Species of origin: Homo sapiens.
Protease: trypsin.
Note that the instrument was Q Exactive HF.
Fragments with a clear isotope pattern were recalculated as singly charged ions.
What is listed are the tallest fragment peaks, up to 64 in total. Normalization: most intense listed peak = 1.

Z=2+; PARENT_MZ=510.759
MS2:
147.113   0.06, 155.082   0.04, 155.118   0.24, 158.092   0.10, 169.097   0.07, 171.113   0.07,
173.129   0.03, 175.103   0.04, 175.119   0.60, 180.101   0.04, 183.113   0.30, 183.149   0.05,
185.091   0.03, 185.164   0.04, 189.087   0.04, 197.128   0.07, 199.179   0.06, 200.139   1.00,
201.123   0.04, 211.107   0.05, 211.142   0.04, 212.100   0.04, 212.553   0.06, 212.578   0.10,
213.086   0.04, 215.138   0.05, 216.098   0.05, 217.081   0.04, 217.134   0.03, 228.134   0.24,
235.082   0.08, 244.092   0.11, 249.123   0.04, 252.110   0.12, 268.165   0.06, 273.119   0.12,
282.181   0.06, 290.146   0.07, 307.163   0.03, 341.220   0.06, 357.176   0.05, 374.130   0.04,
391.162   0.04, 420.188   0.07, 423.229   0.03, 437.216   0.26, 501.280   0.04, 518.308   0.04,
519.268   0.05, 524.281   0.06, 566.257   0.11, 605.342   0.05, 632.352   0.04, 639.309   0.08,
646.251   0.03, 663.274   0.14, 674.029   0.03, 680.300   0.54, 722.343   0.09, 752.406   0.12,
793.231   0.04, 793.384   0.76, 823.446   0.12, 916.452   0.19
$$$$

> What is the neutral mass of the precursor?
Neutral mass = 2 × (m/z − 1.00728) = 1019.503 Da.

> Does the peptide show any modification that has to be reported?
No.

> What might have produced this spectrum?
NLLNEFDR
Match probability: 99%

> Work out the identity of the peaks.
mz,ion
158.092,y1-NH3
175.119,y1
200.139,a2
211.107,b2-NH3
216.098,int(NE-CO)
228.134,b2
244.092,int(NE)
273.119,y2-NH3
290.146,y2
341.220,b3
357.176,int(LNE)
391.162,int(NEF)
420.188,y3-NH3
437.216,y3
566.257,y4
663.274,y5-NH3
680.300,y5
793.384,y6

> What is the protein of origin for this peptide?
Breast cancer type 2 susceptibility protein (BRCA2, P51587), residues 2288 to 2295.

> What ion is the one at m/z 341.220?
At m/z 341.220: b3, corresponding to the first 3 residues (NLL), charge 1+.

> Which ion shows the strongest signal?
What appears at m/z 200.139 is a2, namely the first 2 residues (NL), charge 1+, minus CO.